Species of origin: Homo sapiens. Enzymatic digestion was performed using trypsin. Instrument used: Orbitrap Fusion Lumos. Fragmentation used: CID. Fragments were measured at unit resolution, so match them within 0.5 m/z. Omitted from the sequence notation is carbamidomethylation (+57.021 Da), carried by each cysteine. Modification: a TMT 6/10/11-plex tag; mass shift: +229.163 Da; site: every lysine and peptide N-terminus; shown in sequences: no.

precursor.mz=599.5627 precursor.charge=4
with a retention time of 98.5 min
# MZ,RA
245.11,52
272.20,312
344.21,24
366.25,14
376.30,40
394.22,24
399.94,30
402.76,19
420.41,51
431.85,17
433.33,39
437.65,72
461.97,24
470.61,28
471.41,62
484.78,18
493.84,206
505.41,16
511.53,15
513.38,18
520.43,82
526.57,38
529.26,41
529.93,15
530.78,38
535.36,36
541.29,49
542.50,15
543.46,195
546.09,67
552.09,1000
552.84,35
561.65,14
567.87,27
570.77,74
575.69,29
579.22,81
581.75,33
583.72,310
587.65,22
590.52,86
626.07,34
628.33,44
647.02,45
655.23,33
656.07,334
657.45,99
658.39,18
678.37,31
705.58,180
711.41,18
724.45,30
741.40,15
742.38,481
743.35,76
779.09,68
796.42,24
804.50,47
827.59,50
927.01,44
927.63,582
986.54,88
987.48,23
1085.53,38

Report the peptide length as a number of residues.
Peptide length = 17 residues.

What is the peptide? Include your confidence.
FDSYPM[+15.9949]VLGAQHFHSGK
Chance of being right: 99%

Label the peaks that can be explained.
376.30,y1
433.33,y2
520.43,y3
657.45,y4
804.50,y5
535.36,y7++
570.77,y8++
656.07,y10++
705.58,y11++
779.09,y12++
827.59,y13++
552.09,y13+++
579.22,b3
742.38,b4
986.54,b6
493.84,b6++
1085.53,b7
543.46,b7++
628.33,b9++
796.42,b12++
590.52,y9-H2O++
724.45,b4-H2O
658.39,y4 iso1
743.35,b4 iso1
987.48,b6 iso1

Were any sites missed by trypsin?
There are none.